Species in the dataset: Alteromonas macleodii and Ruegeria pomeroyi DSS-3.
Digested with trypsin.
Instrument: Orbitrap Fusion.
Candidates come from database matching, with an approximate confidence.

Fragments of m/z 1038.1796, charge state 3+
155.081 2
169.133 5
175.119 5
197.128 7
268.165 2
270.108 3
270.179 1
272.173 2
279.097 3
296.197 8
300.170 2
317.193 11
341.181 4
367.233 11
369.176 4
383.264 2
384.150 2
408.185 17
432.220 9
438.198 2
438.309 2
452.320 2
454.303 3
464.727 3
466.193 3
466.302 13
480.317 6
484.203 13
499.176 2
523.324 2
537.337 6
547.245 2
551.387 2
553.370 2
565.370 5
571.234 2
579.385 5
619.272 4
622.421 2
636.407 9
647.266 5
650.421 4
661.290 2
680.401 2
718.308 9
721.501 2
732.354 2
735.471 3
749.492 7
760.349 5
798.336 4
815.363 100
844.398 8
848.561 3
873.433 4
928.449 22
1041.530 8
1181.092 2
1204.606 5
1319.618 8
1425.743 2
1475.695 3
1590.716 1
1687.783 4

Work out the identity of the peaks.
int(PG) = 155.081; int(PV-CO) = 169.133; y1 = 175.119; int(PV) = 197.128; int(GIP) = 268.165; int(PDG) = 270.108; int(VVA) = 270.179; int(DY) = 279.097; int(PVV) = 296.197; y3-NH3 = 300.170; y3 = 317.193; int(GIPV) = 367.233; int(PDGV) = 369.176; int(PGND) = 384.150; y8^2 = 408.185; y4 = 432.220; a5 = 452.320; y9^2 = 464.727; int(PVVAV) = 466.302; b5 = 480.317; int(PDGVD) = 484.203; int(PGNDD) = 499.176; y5 = 547.245; a6 = 551.387; int(PVVAVV) = 565.370; b6 = 579.385; int(PDGVDY) = 647.266; b7 = 650.421; y6 = 661.290; y7 = 718.308; a8 = 721.501; b8 = 749.492; y8-NH3 = 798.336; y8 = 815.363; y16^2 = 844.398; b9 = 848.561; y9 = 928.449; y10 = 1041.530; y12 = 1319.618; b14 = 1425.743; y16 = 1687.783

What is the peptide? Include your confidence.
LGIPVVAVVDTNC(cam)SPDGVDYIIPGNDDAAR
Reliability: 0.99